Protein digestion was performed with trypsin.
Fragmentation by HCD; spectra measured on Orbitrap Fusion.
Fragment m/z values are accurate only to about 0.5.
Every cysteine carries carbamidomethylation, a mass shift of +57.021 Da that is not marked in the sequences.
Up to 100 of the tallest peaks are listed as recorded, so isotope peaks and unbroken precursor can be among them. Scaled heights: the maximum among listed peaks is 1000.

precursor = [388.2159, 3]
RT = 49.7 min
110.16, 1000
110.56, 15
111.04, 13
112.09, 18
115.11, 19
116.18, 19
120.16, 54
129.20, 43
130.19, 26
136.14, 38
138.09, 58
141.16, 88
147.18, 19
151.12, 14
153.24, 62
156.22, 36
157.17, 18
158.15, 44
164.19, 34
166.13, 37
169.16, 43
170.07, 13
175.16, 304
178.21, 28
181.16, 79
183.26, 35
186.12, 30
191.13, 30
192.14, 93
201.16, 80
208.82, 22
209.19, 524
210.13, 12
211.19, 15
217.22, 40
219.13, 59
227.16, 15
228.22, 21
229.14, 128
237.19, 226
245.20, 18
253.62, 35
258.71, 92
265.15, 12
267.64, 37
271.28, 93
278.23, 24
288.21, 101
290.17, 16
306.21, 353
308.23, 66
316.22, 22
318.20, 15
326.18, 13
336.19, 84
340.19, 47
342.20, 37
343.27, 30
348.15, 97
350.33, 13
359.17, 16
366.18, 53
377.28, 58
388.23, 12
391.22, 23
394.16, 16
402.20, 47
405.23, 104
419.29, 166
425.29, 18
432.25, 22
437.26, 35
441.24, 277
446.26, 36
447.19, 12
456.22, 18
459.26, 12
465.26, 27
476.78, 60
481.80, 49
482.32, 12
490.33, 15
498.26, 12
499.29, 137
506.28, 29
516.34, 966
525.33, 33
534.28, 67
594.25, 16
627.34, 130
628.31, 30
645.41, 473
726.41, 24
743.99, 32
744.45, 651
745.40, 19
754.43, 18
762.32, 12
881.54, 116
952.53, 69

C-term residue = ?
R, arginine.

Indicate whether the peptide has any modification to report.
None.

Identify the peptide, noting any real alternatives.
LPAHVEPMIR
Confidence in the match: 99%

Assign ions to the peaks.
y_1 175.16; y_2 288.21; y_4 516.34; y_4++ 258.71; y_5 645.41; y_7 881.54; y_7++ 441.24; y_8 952.53; y_8++ 476.78; y_9++ 525.33; y_1-NH3 158.15; y_2-NH3 271.28; y_4-NH3 499.29; y_5-H2O 627.34; a_2 183.26; b_4-H2O++ or y_3-H2O++ 201.16; y_3 or b_4 419.29; y_6 or b_7 744.45; H immonium 110.16

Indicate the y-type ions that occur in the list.
y1, y2, y4, y5, y7, y8 and y9.

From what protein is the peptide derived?
Citrate synthase (AB1Y20_017497, A0AB34JKF2), residues 150 to 159.